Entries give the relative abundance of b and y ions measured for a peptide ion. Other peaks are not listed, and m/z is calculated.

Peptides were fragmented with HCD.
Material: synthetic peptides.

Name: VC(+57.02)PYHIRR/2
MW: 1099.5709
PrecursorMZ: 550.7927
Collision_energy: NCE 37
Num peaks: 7
175.119 78 y1
260.106 44 b2
421.243 100 y6(2+)
501.259 64 y7(2+)
581.363 12 y4
841.479 64 y6
926.466 15 b7

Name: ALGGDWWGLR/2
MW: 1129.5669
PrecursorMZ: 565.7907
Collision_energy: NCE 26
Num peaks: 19
175.119 3 y1
185.128 23 b2
242.150 4 b3
288.203 1 y2
299.171 1 b4
345.224 11 y3
359.195 1 y5(2+)
414.198 2 b5
416.709 1 y6(2+)
473.730 2 y8(2+)
530.272 10 y9(2+)
531.304 11 y4
600.278 1 b6
717.383 11 y5
786.357 1 b7
832.410 5 y6
889.432 9 y7
946.453 100 y8
1059.537 1 y9

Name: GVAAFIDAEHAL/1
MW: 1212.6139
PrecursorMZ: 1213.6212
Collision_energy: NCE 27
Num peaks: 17
228.134 2 b3
299.171 5 b4
340.198 38 y3
446.240 10 b5
469.241 12 y4
540.278 23 y5
559.324 8 b6
655.305 23 y6
674.351 4 b7
745.388 8 b8
768.389 12 y7
874.430 23 b9
915.457 10 y8
986.494 8 y9
1011.489 65 b10
1057.531 8 y10
1082.526 100 b11

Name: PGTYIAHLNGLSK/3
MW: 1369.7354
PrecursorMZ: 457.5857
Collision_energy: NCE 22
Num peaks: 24
147.113 10 y1
155.081 13 b2
234.145 7 y2
256.129 4 b3
370.690 32 b7(2+)
384.722 18 y7(2+)
419.193 4 b4
420.240 11 y8(2+)
427.232 10 b8(2+)
476.782 4 y9(2+)
484.253 3 b9(2+)
512.764 8 b10(2+)
518.293 16 y5
532.277 6 b5
558.314 15 y10(2+)
569.306 6 b11(2+)
603.314 8 b6
608.838 38 y11(2+)
612.822 11 b12(2+)
631.377 28 y6
637.349 100 y12(2+)
740.373 4 b7
768.436 10 y7
839.473 5 y8

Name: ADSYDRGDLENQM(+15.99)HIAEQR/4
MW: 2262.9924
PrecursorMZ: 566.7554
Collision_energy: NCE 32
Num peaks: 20
175.119 19 y1
187.071 59 b2
274.103 10 b3
303.178 61 y2
377.204 28 y6(2+)
432.220 13 y3
450.721 5 y7(2+)
503.257 82 y4
571.609 5 y14(3+)
571.772 19 y9(2+)
609.952 30 y15(3+)
616.341 67 y5
636.294 16 y10(2+)
664.306 29 y16(3+)
692.836 6 y11(2+)
693.317 100 y17(3+)
731.659 53 y18(3+)
753.400 56 y6
778.860 4 y13(2+)
900.436 6 y7

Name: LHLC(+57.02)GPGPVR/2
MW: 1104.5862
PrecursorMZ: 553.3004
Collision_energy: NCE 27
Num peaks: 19
175.119 6 y1
251.150 100 b2
274.187 1 y2
364.234 37 b3
371.240 1 y3
371.687 1 y7(2+)
428.229 1 y8(2+)
466.245 1 b9(2+)
496.758 88 y9(2+)
524.265 8 b4
525.314 9 y5
581.286 4 b5
582.336 22 y6
678.339 1 b6
735.361 2 b7
742.366 52 y7
832.413 1 b8
855.451 100 y8
931.482 3 b9

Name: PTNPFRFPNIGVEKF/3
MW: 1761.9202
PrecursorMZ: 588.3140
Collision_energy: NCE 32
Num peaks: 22
166.086 76 y1
199.108 47 b2
294.181 59 y2
313.151 28 b3
423.224 20 y3
522.292 10 y4
536.272 22 b9(2+)
579.314 43 y5
592.814 7 b10(2+)
621.325 29 b11(2+)
670.859 15 b12(2+)
677.369 9 y11(2+)
692.398 8 y6
725.896 100 y12(2+)
735.380 14 b13(2+)
782.917 84 y13(2+)
799.428 9 b14(2+)
833.441 64 y14(2+)
860.441 8 b7
903.493 9 y8
1071.537 8 b9
1241.643 15 b11

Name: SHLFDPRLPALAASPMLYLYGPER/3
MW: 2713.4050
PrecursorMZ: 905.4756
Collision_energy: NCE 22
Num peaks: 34
175.119 5 y1
225.098 33 b2
338.182 20 b3
401.214 12 y3
458.236 33 y4
485.251 8 b4
600.278 62 b5
619.816 48 y10(2+)
621.299 25 y5
624.348 15 b11(2+)
659.867 34 b12(2+)
663.332 13 y11(2+)
695.385 59 b13(2+)
734.369 19 y13(2+)
734.383 19 y6
738.902 96 b14(2+)
826.429 7 y15(2+)
852.948 17 b16(2+)
853.432 13 b7
897.446 38 y7
909.490 24 b17(2+)
991.022 19 b18(2+)
1010.531 13 y8
1047.564 26 b19(2+)
1058.075 100 y19(2+)
1115.588 9 y20(2+)
1129.096 19 b20(2+)
1141.571 10 y9
1189.122 26 y21(2+)
1238.624 49 y10
1245.664 40 y22(2+)
1325.656 17 y11
1389.764 8 b13
1476.796 11 b14

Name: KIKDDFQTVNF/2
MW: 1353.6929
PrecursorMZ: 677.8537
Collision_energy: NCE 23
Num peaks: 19
166.086 72 y1
242.186 5 b2
280.129 81 y2
370.281 8 b3
379.198 8 y3
480.245 10 y4
485.308 3 b4
488.759 8 b8(2+)
538.293 24 b9(2+)
557.264 50 y9(2+)
595.314 99 b10(2+)
600.335 14 b5
747.404 7 b6
755.372 6 y6
875.462 25 b7
976.510 19 b8
1075.578 100 b9
1113.521 10 y9
1226.605 11 y10

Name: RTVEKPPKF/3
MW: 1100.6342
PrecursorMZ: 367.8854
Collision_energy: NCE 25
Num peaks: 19
166.086 30 y1
243.637 1 b4(2+)
244.647 36 y4(2+)
258.156 7 b2
294.181 5 y2
307.685 2 b5(2+)
308.694 3 y5(2+)
356.211 26 b6(2+)
357.224 35 b3
373.216 1 y6(2+)
391.234 21 y3
404.737 11 b7(2+)
468.785 66 b8(2+)
486.267 79 b4
488.287 100 y4
614.362 37 b5
616.382 7 y5
711.415 3 b6
745.424 2 y6

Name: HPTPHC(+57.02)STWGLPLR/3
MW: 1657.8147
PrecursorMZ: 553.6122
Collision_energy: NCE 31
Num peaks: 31
175.119 15 y1
193.132 1 y3(2+)
235.119 42 b2
285.643 16 b5(2+)
288.203 1 y2
336.167 7 b3
365.658 24 b6(2+)
371.224 2 y6(2+)
385.256 39 y3
409.174 16 b7(2+)
433.219 10 b4
459.698 11 b8(2+)
498.340 11 y4
545.279 1 y9(2+)
552.738 4 b9(2+)
555.361 100 y5
570.278 19 b5
581.248 6 b10(2+)
613.809 19 y10(2+)
637.790 3 b11(2+)
662.335 47 y11(2+)
712.859 4 y12(2+)
741.441 62 y6
761.385 22 y13(2+)
842.488 32 y7
918.389 5 b8
929.520 39 y8
1089.551 27 y9
1161.489 1 b10
1226.610 3 y10
1323.663 4 y11

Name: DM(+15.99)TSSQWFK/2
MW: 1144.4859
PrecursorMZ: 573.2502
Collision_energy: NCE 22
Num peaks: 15
147.113 20 y1
263.070 58 b2
294.181 22 y2
364.117 17 b3
451.149 4 b4
480.261 25 y3
515.737 6 y8(2+)
538.181 1 b5
608.319 9 y4
666.240 5 b6
695.351 18 y5
782.383 44 y6
852.319 8 b7
883.431 100 y7
999.388 10 b8

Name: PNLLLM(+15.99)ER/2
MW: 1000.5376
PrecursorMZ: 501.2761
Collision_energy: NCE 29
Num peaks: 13
175.119 12 y1
212.103 100 b2
282.644 2 y4(2+)
304.162 5 y2
325.187 61 b3
339.186 2 y5(2+)
438.271 15 b4
451.197 24 y3
551.355 3 b5
564.281 87 y4
677.365 71 y5
790.449 58 y6
904.492 55 y7

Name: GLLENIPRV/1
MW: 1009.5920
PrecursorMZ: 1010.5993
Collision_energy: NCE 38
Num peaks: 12
171.113 39 b2
274.187 5 y2
284.197 90 b3
371.240 100 y3
413.239 48 b4
484.324 24 y4
527.282 39 b5
598.367 75 y5
640.366 33 b6
727.410 8 y6
840.494 5 y7
893.520 10 b8